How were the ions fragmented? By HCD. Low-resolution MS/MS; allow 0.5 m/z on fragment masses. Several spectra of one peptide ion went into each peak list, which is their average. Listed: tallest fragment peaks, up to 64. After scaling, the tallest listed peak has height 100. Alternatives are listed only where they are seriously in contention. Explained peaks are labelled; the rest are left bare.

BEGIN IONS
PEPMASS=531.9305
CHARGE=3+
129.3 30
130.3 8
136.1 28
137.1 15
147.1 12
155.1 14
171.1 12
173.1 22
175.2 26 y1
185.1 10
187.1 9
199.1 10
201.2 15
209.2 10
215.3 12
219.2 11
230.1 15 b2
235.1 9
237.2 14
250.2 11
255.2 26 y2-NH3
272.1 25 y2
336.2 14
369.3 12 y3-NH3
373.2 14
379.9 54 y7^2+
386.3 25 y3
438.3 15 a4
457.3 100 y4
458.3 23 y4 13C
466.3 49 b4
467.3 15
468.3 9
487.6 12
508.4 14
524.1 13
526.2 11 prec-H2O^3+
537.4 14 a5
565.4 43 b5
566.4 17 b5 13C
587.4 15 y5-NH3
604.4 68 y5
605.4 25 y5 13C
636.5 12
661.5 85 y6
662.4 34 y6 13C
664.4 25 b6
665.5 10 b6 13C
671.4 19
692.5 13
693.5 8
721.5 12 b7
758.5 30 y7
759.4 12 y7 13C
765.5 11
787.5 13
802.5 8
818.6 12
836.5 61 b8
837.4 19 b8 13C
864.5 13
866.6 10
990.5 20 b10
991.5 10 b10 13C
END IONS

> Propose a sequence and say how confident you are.
DNVHVVGDPGFANPR (0.99)

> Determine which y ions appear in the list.
y1, y2, y3, y4, y5, y6 and y7.

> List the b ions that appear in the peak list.
b2, b4, b5, b6, b7, b8 and b10.

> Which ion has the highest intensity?
The signal at m/z 457.3 corresponds to y4, namely the last 4 residues (ANPR), charge 1+.

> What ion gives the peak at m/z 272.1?
m/z 272.1 = y2; the last 2 residues (PR), charge 1+.